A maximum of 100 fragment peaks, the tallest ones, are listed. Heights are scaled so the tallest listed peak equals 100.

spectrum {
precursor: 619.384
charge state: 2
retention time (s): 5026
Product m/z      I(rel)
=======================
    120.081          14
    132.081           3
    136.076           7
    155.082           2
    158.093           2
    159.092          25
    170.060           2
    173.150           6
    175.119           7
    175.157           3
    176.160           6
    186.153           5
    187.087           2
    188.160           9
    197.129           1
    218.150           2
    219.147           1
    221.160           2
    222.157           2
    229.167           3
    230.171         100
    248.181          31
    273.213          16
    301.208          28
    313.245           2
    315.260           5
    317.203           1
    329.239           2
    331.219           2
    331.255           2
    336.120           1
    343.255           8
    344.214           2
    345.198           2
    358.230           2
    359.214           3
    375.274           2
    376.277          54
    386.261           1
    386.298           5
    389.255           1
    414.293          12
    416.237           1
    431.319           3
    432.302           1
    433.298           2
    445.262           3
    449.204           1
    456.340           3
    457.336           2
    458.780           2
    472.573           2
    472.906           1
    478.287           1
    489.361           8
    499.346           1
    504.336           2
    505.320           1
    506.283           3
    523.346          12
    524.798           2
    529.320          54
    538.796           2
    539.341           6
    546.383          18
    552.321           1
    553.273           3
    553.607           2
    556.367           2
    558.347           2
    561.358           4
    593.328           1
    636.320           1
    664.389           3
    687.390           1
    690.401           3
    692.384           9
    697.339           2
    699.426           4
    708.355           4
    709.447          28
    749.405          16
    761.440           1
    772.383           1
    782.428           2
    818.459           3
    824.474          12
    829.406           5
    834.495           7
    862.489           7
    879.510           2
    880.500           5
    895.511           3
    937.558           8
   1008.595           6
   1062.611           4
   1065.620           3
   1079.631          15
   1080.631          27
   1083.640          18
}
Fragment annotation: 136.076 Imm-Y; 230.171 tag ion; 273.213 a1; 301.208 b1; 336.120 internal DYG; 376.277 y1; 386.298 a2; 414.293 b2; 449.204 internal LDYG; 489.361 y2; 529.320 b3; 546.383 y3; 664.389 a4; 692.384 b4; 709.447 y4; 749.405 b5; 824.474 y5; 834.495 a6; 862.489 b6; 937.558 y6
Sequence: (+229.16)-ALDYGLK(+229.16)
Match confidence: outside chance
Next best: (+229.16)-ALDYGIK(+229.16) [outside chance]; (+229.16)-AIDYGIK(+229.16) [outside chance]
The sequence fits with Ile and with Leu.
Precursor neutral mass: 1236.753 Da

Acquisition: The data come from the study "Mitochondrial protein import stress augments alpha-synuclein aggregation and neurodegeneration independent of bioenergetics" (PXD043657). The origin of the sample is Mus musculus. Sample conditions: material: spinal cord, Triton X-100 insoluble fraction; extract: 0.5% Triton X-100 insoluble fraction. The protease used was trypsin. For these measurements the instrument was Orbitrap Fusion Lumos.